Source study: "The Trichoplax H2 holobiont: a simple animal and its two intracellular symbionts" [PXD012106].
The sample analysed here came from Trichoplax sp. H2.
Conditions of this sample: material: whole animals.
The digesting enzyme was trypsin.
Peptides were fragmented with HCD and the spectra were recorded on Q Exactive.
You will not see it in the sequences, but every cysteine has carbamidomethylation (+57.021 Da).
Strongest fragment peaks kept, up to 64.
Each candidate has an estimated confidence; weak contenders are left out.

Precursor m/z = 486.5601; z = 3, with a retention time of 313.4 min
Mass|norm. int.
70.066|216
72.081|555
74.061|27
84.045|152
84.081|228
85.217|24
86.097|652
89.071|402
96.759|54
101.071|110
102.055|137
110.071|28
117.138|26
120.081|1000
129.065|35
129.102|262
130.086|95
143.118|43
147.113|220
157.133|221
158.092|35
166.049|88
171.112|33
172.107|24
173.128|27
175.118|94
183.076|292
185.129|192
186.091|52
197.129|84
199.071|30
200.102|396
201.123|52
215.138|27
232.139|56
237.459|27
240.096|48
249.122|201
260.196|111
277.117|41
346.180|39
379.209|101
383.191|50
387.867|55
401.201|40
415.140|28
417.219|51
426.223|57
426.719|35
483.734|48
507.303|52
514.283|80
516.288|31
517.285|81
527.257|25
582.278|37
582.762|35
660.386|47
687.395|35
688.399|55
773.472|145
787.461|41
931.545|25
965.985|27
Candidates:
1. FEQSDTNEKFGR - 99%
PTMs: none
Elemental formula: C62H92N18O23
Calculated mass: 1456.6583 Da
Backbone bonds with an ion: 8 of 11
Protein: Rab GDP dissociation inhibitor (TRIADDRAFT_35792, B3RUT3)
Position in protein: 56-67
Neutral mass: 1456.658 Da
Peak annotations: {"imm(T)": 74.061, "imm(E-H2O)": 84.045, "imm(K-NH3)": 84.081, "imm(Q)": 101.071, "imm(E)": 102.055, "imm(F)": 120.081, "y1-NH3": 158.092, "y1": 175.118, "y2": 232.139, "a2": 249.122, "b2": 277.117, "y3": 379.209, "y7-H2O^2": 417.219, "y7^2": 426.223, "y8^2": 483.734, "y4": 507.303, "y9^2": 527.257, "y10-H2O^2": 582.278, "y10-NH3^2": 582.762}